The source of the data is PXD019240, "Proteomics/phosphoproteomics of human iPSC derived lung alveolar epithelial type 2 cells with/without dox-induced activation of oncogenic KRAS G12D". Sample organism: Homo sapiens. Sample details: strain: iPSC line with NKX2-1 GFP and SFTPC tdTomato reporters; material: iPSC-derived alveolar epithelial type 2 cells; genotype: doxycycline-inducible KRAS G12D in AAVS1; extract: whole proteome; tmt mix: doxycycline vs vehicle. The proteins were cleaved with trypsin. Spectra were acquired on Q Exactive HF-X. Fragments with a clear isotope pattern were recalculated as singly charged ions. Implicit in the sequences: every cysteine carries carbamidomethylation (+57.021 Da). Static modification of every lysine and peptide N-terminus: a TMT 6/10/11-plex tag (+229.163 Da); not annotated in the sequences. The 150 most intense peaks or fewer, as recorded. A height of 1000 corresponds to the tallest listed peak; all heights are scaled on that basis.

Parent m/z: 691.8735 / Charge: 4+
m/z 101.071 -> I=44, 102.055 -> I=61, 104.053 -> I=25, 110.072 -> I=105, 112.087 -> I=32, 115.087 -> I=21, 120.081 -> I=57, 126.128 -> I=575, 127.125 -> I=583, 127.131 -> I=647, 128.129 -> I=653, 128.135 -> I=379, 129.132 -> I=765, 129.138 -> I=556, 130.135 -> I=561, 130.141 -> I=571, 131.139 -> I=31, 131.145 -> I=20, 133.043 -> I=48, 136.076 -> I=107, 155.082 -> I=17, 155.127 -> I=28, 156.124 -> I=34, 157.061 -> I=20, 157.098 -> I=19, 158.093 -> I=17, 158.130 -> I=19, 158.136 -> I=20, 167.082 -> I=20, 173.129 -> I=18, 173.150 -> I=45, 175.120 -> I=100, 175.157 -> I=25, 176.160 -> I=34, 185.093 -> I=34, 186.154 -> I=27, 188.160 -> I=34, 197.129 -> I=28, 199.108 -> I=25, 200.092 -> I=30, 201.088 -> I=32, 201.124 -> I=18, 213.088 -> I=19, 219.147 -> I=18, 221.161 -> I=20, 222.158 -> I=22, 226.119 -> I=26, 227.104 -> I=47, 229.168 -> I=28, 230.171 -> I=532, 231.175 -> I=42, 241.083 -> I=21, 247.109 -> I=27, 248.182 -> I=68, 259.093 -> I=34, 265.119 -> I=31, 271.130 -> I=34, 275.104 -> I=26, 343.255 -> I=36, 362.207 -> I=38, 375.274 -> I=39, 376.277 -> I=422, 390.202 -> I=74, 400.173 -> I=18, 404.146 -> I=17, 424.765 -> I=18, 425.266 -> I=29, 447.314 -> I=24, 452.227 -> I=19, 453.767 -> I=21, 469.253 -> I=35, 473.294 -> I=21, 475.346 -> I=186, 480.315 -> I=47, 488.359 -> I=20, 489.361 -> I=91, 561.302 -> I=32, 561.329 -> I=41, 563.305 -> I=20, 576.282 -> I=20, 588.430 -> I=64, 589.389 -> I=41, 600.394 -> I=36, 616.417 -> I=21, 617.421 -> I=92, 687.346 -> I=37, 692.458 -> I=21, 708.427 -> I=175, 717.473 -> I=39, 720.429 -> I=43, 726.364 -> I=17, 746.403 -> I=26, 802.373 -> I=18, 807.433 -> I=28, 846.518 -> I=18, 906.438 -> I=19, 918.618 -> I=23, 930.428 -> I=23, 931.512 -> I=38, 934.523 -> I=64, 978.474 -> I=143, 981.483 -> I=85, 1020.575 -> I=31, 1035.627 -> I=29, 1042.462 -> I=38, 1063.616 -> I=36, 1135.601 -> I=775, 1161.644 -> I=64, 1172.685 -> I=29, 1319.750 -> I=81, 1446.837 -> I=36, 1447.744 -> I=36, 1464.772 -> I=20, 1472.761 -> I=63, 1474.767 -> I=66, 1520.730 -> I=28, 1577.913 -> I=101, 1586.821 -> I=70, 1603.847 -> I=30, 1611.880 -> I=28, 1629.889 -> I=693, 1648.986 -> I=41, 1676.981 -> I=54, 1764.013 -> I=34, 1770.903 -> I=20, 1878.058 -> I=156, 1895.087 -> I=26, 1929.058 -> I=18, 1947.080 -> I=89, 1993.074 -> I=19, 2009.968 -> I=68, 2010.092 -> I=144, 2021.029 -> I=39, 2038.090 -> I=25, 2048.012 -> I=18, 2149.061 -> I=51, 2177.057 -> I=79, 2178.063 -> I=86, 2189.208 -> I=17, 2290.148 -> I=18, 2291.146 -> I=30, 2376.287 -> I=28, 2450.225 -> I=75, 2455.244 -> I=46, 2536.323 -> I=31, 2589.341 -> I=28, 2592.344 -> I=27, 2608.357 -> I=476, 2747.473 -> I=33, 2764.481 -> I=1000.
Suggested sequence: CWSKDPSQRPSMEEIVK
How sure: secure
Could also be: none
Mods: only the fixed ones; Monoisotopic mass: 2763.4656 Da; Mass error: -0.3 ppm; Bond coverage: 11 of 16; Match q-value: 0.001; From protein: Mitogen-activated protein kinase kinase kinase 7 (MAP3K7, O43318); Residues: 266-282
Identified fragments:
- imm(Q), 101.07
- imm(E), 102.06
- imm(M), 104.05
- imm(R-NH3), 112.09
- reporter, 126.13
- reporter, 127.13
- reporter, 127.13
- reporter, 128.13
- reporter, 128.14
- reporter, 129.13
- reporter, 129.14
- reporter, 130.14
- reporter, 130.14
- reporter, 131.14
- reporter, 131.15
- imm(C(cam)), 133.04
- cleaved tag, 230.17
- cleaved tag iso1, 231.18
- a1, 362.21
- y1, 376.28
- b1, 390.20
- PSQR internal, 469.25
- y2, 475.35
- b2, 576.28
- y3, 588.43
- y4, 717.47
- b14 3+, 726.36
- WSKD internal, 746.40
- y5, 846.52
- b4, 1020.58
- b5, 1135.60
- y8, 1161.64
- b8, 1447.74
- b9-NH3, 1586.82
- b9, 1603.85
- y12-H2O, 1611.88
- y12, 1629.89
- b11-NH3, 1770.90
- b13, 2048.01
- a14, 2149.06
- b14, 2177.06
- b14 iso1, 2178.06
- y15, 2189.21
- b15, 2290.15
- b15 iso1, 2291.15
- precursor, 2764.48